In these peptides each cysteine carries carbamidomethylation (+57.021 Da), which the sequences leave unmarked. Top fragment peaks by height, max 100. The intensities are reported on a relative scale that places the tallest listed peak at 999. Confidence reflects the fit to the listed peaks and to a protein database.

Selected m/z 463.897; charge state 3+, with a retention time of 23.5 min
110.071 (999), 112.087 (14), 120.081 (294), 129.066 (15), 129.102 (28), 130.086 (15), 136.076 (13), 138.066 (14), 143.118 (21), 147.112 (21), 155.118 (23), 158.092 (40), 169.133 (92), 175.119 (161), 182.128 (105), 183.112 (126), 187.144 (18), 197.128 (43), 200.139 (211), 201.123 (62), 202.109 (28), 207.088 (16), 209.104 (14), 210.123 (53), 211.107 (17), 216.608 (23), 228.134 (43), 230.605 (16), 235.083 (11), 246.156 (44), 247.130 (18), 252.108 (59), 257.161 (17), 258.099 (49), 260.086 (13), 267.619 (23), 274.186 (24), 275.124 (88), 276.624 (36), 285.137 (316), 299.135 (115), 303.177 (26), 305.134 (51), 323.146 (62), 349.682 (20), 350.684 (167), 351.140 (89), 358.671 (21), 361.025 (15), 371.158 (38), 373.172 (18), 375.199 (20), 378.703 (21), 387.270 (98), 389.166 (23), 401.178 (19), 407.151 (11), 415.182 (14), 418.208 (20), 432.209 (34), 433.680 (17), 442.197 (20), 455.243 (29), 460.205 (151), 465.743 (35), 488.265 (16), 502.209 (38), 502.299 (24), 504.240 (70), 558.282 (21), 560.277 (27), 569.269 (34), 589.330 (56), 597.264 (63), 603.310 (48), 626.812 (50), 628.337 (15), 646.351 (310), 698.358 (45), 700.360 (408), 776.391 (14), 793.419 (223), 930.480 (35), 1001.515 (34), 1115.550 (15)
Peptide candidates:
- HHNAHFGSDLVR: 99%
PTMs: none | Theoretical neutral mass: 1388.6698 Da | Matched intensity: 57% | Cleavages seen: 11 of 11 | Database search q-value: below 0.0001 | Protein match: Synaptotagmin-like protein 1 (SYTL1, Q8IYJ3) | Position in protein: 92-103 | Protein's organism: Homo sapiens | Observed mass: 1388.669 Da | Residues the ladder does not order: none
What each peak is: 110.071: H immonium, 112.087: R-NH3 immonium, 120.081: F immonium, 138.066: b_2 2+, 158.092: y_1-NH3, 175.119: y_1, 209.104: AH internal, 230.605: b_4 2+, 247.130: a_2, 252.108: HN internal, 257.161: y_2-NH3, 260.086: GSD internal, 274.186: y_2, 275.124: b_2, 299.135: b_5 2+, 323.146: HNA internal, 371.158: b_3-H2O, 373.172: GSDL internal, 387.270: y_3, 389.166: b_3, 401.178: b_7 2+, 418.208: y_11 3+, 432.209: a_4, 442.197: b_4-H2O, 460.205: b_4, 465.743: y_8 2+, 502.209: b_9 2+, 502.299: y_4, 558.282: y_10 2+, 569.269: a_5, 589.330: y_5, 597.264: b_5, 626.812: y_11 2+, 628.337: y_6-H2O, 646.351: y_6, 776.391: y_7-NH3, 793.419: y_7, 930.480: y_8, 1001.515: y_9, 1115.550: y_10

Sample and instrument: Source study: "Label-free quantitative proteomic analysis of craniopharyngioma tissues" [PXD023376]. Organism(s): Homo sapiens. Label-free proteomic comparison of the two craniopharyngioma subtypes, adamantinomatous (ACP) and papillary (PCP), using frozen tumor tissue. Six ACP and six PCP tumors were each analysed by single-run LC-MS/MS to find subtype-associated protein changes. Recorded for this sample: material: tumor tissue; clinical group: papillary craniopharyngioma. Digestion of the proteins employed trypsin. Data were collected with HCD fragmentation on Q Exactive Plus.